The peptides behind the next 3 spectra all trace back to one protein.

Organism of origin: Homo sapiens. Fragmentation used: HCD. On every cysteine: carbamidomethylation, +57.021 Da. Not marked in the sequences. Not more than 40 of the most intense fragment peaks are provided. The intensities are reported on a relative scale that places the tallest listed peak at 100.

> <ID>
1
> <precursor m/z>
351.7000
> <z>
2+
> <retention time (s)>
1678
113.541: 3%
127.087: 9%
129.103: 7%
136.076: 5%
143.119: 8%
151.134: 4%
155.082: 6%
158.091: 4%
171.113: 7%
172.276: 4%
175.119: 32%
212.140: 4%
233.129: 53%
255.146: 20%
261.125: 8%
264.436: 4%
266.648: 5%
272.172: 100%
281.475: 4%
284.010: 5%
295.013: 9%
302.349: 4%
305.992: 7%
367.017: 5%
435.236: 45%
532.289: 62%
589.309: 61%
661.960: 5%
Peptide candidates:
  LGPYPR: 0.99
Labelled peaks: 127.087 -> int(GP-CO), 136.076 -> imm. Y, 143.119 -> a2, 155.082 -> int(GP), 158.091 -> y1-NH3, 171.113 -> b2, 175.119 -> y1, 233.129 -> int(PY-CO), 255.146 -> y2-NH3, 261.125 -> int(PY), 266.648 -> y4++, 272.172 -> y2, 435.236 -> y3, 532.289 -> y4, 589.309 -> y5

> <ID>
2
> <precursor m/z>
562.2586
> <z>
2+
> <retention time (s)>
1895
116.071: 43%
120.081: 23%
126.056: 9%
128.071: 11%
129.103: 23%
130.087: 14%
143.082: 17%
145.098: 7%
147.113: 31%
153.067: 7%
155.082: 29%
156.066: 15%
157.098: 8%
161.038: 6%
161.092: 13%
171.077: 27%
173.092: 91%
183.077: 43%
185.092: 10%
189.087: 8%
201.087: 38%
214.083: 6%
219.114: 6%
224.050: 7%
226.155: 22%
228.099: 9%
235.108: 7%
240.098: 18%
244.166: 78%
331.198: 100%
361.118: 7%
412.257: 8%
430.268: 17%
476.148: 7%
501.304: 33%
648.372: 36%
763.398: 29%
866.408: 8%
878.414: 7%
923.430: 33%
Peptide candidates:
  [Acetyl]-TGCDFAVSPK: 0.99
Labelled peaks: 116.071 -> a1, 120.081 -> imm. F, 129.103 -> y1-H2O, 130.087 -> y1-NH3, 147.113 -> y1, 157.098 -> int(SP-CO), 173.092 -> a2, 183.077 -> b2-H2O, 185.092 -> int(SP), 201.087 -> b2, 219.114 -> int(FA), 226.155 -> y2-H2O, 244.166 -> y2, 331.198 -> y3, 361.118 -> b3, 412.257 -> y4-H2O, 430.268 -> y4, 476.148 -> b4, 501.304 -> y5, 648.372 -> y6, 763.398 -> y7, 923.430 -> y8

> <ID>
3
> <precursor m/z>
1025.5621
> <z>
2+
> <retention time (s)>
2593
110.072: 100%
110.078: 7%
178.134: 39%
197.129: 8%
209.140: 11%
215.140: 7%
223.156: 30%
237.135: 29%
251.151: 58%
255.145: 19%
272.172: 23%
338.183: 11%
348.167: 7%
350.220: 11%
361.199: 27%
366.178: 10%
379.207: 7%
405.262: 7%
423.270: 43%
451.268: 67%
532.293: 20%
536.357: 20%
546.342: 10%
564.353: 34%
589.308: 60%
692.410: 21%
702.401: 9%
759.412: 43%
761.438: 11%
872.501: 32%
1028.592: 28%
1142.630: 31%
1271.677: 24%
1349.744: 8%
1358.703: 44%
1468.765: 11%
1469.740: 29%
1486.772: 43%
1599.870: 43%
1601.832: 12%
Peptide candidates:
  ITVHLQSENGVLGLGPYPR: 0.99
Labelled peaks: 110.072 -> imm. H, 197.129 -> b2-H2O, 209.140 -> int(VH-CO), 215.140 -> b2, 223.156 -> int(HL-CO), 237.135 -> int(VH), 251.151 -> int(HL), 255.145 -> y2-NH3, 272.172 -> y2, 338.183 -> int(TVH), 350.220 -> int(VHL), 379.207 -> int(HLQ), 423.270 -> a4, 451.268 -> b4, 532.293 -> y4, 536.357 -> a5, 546.342 -> b5-H2O, 564.353 -> b5, 589.308 -> y5, 692.410 -> b6, 702.401 -> y6, 759.412 -> y7, 761.438 -> b7-H2O, 872.501 -> y8, 1028.592 -> y10, 1142.630 -> y11, 1271.677 -> y12, 1358.703 -> y13, 1468.765 -> y14-H2O, 1469.740 -> y14-NH3, 1486.772 -> y14, 1599.870 -> y15

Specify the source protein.
Succinyl-CoA:3-ketoacid coenzyme A transferase 1, mitochondrial (OXCT1, P55809).

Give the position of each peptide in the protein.
ITVHLQSENGVLGLGPYPR (337-355), LGPYPR (350-355), TGCDFAVSPK (502-511).

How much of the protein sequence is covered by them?
They cover 6% of the protein, 29 of its 520 residues.